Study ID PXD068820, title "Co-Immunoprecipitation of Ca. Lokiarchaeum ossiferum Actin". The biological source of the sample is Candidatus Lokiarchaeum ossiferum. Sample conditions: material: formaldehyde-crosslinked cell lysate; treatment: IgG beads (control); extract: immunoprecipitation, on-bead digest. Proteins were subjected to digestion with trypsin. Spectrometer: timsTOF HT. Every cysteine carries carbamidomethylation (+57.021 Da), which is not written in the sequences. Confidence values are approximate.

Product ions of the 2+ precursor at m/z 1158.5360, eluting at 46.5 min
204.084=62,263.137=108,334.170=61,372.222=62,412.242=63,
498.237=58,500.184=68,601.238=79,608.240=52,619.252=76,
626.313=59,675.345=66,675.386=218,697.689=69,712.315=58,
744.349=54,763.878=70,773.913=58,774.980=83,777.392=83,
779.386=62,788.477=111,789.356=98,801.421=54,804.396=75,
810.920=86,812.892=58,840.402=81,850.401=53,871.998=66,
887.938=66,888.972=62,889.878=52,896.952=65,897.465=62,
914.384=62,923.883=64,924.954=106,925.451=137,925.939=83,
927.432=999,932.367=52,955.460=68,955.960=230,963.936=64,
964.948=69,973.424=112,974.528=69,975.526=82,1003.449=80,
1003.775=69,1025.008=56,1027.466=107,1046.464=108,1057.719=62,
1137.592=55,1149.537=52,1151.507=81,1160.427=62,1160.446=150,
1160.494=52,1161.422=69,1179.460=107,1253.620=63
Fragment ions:
372.222,y3
675.386,y6
788.477,y7
974.528,y9
1137.592,y10
1027.466,y19^2
263.137,b2
334.170,b3
1179.460,b11
1149.537,prec-18^2
975.526,y9+i
Ranking:
1) VYASDADDQVDYGEIGFVQPK (very likely)
Modifications: none; Formula: C103H150N24O37; Error: -0.8 ppm; Matched intensity: 17%; Neutral mass: 2315.057 Da; Stretches of unproven order: V1-Y2, S4-D11, G13-E14, G16-V18, Q19-K21